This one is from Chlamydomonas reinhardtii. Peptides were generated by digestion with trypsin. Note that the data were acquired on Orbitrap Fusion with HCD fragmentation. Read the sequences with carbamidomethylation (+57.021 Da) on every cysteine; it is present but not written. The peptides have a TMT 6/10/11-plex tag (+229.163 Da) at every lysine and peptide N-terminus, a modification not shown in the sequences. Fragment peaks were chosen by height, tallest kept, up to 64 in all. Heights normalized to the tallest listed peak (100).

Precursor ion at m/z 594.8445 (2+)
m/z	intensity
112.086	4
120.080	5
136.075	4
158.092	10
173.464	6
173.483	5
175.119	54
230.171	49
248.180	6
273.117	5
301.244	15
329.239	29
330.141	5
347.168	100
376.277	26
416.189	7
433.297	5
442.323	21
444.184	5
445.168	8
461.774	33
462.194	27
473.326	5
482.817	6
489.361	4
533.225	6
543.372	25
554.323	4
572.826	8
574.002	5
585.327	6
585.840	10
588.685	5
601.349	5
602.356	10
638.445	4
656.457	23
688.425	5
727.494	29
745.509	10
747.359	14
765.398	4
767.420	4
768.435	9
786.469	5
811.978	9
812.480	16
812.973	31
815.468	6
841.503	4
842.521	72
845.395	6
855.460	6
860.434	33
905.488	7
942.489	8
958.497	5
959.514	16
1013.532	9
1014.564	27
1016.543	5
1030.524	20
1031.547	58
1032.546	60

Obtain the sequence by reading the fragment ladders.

Precursor m/z 594.8445, charge 2+, neutral mass 1187.674 Da.

y series from the C-terminal end, starting value H2O + H+ (19.018):
y1 175.119: +156.101 = R
y3 347.168: +172.049 = possibly D + G (order not shown)
y4 462.194: +115.026 = maybe D
y? 747.359: +285.165 = possibly V + W (order not shown)
From the last y ion to the whole peptide (MH+): 441.32 = possibly L/I + V, after taking off the terminal +229.16 (order not shown)

We read the b series from the N-terminus, starting from a proton (1.007):
b1 329.239: +328.232 = V with the terminal +229.16
b2 442.323: +113.084 = L/I
b3 543.372: +101.049 = T
b4 656.457: +113.085 = L/I
b5 727.494: +71.037 = A
b6 842.521: +115.027 = maybe D
b8 1014.564: +172.043 = possibly D + G (order not shown)
Between the last b ion and the whole peptide (MH+ - H2O): 156.11 = R

Result: VLTLA[115.027][172.043]R, incomplete where a mass is shown. Each L may be isoleucine.

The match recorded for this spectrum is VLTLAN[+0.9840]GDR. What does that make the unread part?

The gap of 115.027 is N[+0.9840], calculated 115.027.
The gap of 172.043 is GD, calculated 172.048.
The whole peptide comes to 1187.671 Da, against 1187.674 measured.

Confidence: secure, 99%
Marked peaks: y3 (347.168) | b6 (842.521) | y1 (175.119) | cleaved tag (230.171) | b1 (329.239) | b5 (727.494) | b8 (1014.564) | y4 (462.194) | b3 (543.372) | b4 (656.457) | b2 (442.323) | a1 (301.244) | y7 (747.359) | p-H2O++ (585.840) | y1-NH3 (158.092) | y4-NH3 (445.168) | y4-H2O (444.184) | y3-NH3 (330.141) | y2-NH3 (273.117) | b4-H2O (638.445) | imm. R-NH3 (112.086)